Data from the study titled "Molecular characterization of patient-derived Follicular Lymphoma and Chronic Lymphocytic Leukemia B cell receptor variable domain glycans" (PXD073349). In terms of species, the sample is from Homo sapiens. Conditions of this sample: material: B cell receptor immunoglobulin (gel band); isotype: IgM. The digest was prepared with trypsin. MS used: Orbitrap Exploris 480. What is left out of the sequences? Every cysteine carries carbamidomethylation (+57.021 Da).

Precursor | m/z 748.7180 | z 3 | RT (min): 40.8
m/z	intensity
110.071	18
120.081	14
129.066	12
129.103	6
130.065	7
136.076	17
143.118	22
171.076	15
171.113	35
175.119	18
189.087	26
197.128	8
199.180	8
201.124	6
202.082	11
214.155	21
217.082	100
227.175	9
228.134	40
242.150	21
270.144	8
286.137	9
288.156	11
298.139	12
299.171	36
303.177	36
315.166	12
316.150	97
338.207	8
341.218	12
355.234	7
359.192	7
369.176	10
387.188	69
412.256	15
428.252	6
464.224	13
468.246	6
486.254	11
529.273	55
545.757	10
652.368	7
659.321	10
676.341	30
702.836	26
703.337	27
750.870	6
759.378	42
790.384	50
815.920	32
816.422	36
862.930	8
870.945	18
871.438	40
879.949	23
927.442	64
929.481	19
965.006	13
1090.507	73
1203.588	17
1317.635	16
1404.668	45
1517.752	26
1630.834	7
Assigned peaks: b2 = 217.082, b3 = 316.150, y8 = 1090.507, b4 = 387.188, y7 = 927.442, y4 = 529.273, y6 = 790.384, y11 = 1404.668, y12^2+ = 759.378, y14-17^2+ = 871.438, internal VQ = 228.134, y2 = 303.177, internal AVQ = 299.171, y13^2+ iso1 = 816.422, internal VA = 171.113, y13^2+ = 815.920, y5 = 676.341, y11^2+ iso1 = 703.337, y12 = 1517.752, a2 = 189.087, y11^2+ = 702.836, y14^2+ = 879.949, internal VA-28 = 143.118, internal QI-28 = 214.155, internal QI = 242.150, y15^2+ = 929.481, y1 = 175.119, immonium H = 110.071, y14-18^2+ = 870.945, immonium Y = 136.076, y9 = 1203.588, y10 = 1317.635, internal AVQI = 412.256, immonium F = 120.081, y16^2+ = 965.006, y7^2+ = 464.224, internal ISN = 315.166, b3-18 = 298.139, internal VQI = 341.218, b5 = 486.254, a3 = 288.156, internal SN = 202.082, y10^2+ = 659.321, y8^2+ = 545.757, b4-18 = 369.176, internal DVA = 286.137, internal II = 227.175, internal II-28 = 199.180, a4 = 359.192, internal QII = 355.234, y13 = 1630.834, internal IISN = 428.252, y12-17^2+ = 750.870, internal IS = 201.124, b5-18 = 468.246
Likeliest peptide: TDVAVQIISNIYHNFPEQR - firm
Mass error: -0.6 ppm
Intensity explained: 95%
Cleavages seen: 16 of 18
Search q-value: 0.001
Species: Homo sapiens
Order not fixed by the main ion series: T1-D2, P16-E17